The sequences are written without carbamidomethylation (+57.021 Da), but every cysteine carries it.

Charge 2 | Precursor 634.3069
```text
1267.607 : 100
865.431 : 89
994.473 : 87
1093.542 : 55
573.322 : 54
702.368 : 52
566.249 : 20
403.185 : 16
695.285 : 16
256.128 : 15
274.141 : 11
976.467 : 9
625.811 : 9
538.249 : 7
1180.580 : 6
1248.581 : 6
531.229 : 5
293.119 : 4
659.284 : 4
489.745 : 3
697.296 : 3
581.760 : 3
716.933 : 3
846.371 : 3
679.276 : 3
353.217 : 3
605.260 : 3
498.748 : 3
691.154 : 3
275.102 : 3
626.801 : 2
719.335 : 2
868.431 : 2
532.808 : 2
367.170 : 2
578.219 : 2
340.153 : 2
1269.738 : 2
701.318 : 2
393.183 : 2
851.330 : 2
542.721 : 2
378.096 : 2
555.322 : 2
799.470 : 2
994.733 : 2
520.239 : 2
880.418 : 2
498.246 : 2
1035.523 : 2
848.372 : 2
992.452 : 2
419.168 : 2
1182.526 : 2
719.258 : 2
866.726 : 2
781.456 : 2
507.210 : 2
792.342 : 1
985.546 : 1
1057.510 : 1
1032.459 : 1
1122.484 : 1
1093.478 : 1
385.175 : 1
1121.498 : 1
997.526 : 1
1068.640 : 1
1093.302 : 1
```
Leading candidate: SSVEYEPK[Lactyl]EK (85%)
PTMs: lactylation on K8
Elemental formula: C55H86N12O22
Calculated mass: 1266.5980 Da
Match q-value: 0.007
Observed mass: 1266.599 Da
Marked peaks:
| m/z | ion |
|---|---|
| 1267.607 | precursor |
| 865.431 | y6 |
| 994.473 | y7 |
| 1093.542 | y8 |
| 573.322 | y4 |
| 702.368 | y5 |
| 566.249 | b5 |
| 403.185 | b4 |
| 695.285 | b6 |
| 256.128 | b3-H2O |
| 274.141 | b3 |
| 976.467 | y7-H2O |
| 538.249 | a5 |
| 1180.580 | y9 |
| 555.322 | y4-H2O |
| 992.452 | b8 |
| 792.342 | b7 |
| 385.175 | b4-H2O |
| 1121.498 | b9 |

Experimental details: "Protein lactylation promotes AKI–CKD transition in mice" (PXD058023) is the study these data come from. Taxonomy: Mus musculus. The proteins had been digested by trypsin. The instrument used was timsTOF Pro. Processing: isotope clusters collapsed and converted to charge 1; other peaks left as measured.